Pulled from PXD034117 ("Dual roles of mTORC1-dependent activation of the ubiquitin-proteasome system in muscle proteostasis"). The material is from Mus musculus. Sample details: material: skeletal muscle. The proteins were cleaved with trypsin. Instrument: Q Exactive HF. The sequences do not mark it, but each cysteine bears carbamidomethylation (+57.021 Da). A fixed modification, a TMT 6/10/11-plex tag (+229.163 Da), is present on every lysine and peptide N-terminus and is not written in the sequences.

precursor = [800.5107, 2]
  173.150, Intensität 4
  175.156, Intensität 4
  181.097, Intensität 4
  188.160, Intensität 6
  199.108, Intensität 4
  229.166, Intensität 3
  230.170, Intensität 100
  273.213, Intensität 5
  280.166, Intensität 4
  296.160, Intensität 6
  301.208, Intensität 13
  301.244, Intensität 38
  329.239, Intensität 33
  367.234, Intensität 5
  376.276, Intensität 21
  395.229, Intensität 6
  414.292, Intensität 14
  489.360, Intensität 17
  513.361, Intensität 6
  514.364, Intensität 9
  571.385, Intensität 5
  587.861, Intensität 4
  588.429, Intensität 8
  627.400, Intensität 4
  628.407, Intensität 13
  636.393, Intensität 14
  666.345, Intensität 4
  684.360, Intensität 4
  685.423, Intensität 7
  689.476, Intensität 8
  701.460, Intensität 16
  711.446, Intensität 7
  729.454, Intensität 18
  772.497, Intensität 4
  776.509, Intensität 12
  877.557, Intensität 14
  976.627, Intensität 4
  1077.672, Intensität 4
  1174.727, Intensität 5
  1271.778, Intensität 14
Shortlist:
#1 VPPTVTSTVLK (99%)
PTMs: only the fixed ones | Elemental formula: C68[13C]8H132N14[15N]2O20 | Theoretical neutral mass: 1599.0013 Da | Stretches of unproven order: none
Matched peaks:
  173.150, Intensität 4 [none]
  175.156, Intensität 4 [none]
  181.097, Intensität 4 [int PT-H2O]
  188.160, Intensität 6 [none]
  199.108, Intensität 4 [int PT]
  229.166, Intensität 3 [none]
  230.170, Intensität 100 [intact tag]
  273.213, Intensität 5 [none]
  280.166, Intensität 4 [none]
  296.160, Intensität 6 [int PPT]
  301.208, Intensität 13 [none]
  301.244, Intensität 38 [a1+]
  329.239, Intensität 33 [b1+]
  367.234, Intensität 5 [none]
  376.276, Intensität 21 [y1+]
  395.229, Intensität 6 [int PPTV]
  414.292, Intensität 14 [none]
  489.360, Intensität 17 [y2+]
  513.361, Intensität 6 [none]
  514.364, Intensität 9 [none]
  571.385, Intensität 5 [none]
  587.861, Intensität 4 [y9++]
  588.429, Intensität 8 [y3+]
  627.400, Intensität 4 [none]
  628.407, Intensität 13 [none]
  636.393, Intensität 14 [y10++]
  666.345, Intensität 4 [none]
  684.360, Intensität 4 [none]
  685.423, Intensität 7 [none]
  689.476, Intensität 8 [y4+]
  701.460, Intensität 16 [none]
  711.446, Intensität 7 [none]
  729.454, Intensität 18 [none]
  772.497, Intensität 4 [none]
  776.509, Intensität 12 [y5+]
  877.557, Intensität 14 [y6+]
  976.627, Intensität 4 [y7+]
  1077.672, Intensität 4 [y8+]
  1174.727, Intensität 5 [y9+]
  1271.778, Intensität 14 [y10+]